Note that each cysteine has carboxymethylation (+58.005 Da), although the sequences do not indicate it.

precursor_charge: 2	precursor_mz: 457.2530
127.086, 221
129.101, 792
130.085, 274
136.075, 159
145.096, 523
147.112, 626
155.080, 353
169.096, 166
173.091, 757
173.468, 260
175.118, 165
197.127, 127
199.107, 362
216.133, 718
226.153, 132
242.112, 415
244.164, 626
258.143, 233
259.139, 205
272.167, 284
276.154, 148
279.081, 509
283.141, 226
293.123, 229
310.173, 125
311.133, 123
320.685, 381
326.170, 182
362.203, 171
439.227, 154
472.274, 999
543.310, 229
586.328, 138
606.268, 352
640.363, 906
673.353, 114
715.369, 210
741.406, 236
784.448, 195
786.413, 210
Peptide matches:
1. TATPAPVEK (very strong, 99%)
Modified residues: none; Elemental formula: C40H68N10O14; Share of listed intensity explained: 56%; Bond coverage: 6 of 8; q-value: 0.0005; Protein's organism: Homo sapiens; Neutral mass: 912.491 Da; Order not fixed by the main ion series: T1-A2, P6-V7
Fragment annotation:
  472.274 y4+
  640.363 y6+
  129.101 y1-H2O+
  173.091 b2+
  147.112 y1+
  145.096 a2+
  320.685 y6++
  199.107 TP internal
  155.080 b2-H2O+
  130.085 y1-NH3+
  741.406 y7+
  258.143 y2-H2O+
  543.310 y5+
  326.170 PVE internal
  362.203 y7-H2O++
  169.096 PA internal
  276.154 y2+
  197.127 PV internal

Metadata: Material from Homo sapiens was analysed. Recorded for this sample: material: immortalized podocytes, streptavidin pulldown; treatment: BioID bait Rac1; genotype: nucleotide-free mutant. Proteolysis: trypsin. Spectra were acquired on Orbitrap Fusion.